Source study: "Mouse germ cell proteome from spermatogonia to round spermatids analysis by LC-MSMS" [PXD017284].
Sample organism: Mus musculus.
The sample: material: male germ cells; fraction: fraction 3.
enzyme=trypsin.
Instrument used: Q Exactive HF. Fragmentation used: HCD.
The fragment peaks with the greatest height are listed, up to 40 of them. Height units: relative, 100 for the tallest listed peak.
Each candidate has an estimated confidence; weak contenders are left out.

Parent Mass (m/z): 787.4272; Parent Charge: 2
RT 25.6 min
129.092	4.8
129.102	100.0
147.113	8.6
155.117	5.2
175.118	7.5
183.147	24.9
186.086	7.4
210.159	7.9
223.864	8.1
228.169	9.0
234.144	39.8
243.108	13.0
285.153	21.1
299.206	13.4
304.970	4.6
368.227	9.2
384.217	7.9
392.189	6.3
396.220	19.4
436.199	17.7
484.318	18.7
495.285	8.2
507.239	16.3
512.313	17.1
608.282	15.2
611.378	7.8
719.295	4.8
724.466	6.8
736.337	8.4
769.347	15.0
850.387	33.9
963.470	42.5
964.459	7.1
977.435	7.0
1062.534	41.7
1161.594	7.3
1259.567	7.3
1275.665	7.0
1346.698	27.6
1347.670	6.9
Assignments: {"129.10": "y1-H2O", "147.11": "y1", "186.09": "internal AN", "210.16": "b2-H2O", "228.17": "b2", "234.14": "y2", "243.11": "internal NQ", "285.15": "internal VAN", "299.21": "b3", "396.22": "b4-NH3", "436.20": "y4", "484.32": "a5", "495.29": "b5-NH3", "507.24": "y5", "512.31": "b5", "608.28": "y6", "611.38": "b6", "724.47": "b7", "736.34": "y7", "850.39": "y8", "963.47": "y9", "1062.53": "y10", "1161.59": "y11", "1275.67": "y12", "1346.70": "y13"}
Interpretation: KVANVVINQTASDSK, probability 0.99
Mods: none | Elemental formula: C66H116N20O24 | Mass error: -4.6 ppm | Bonds covered: 12 of 14 | Order not shown by the fragments: K1-V2, S12-D13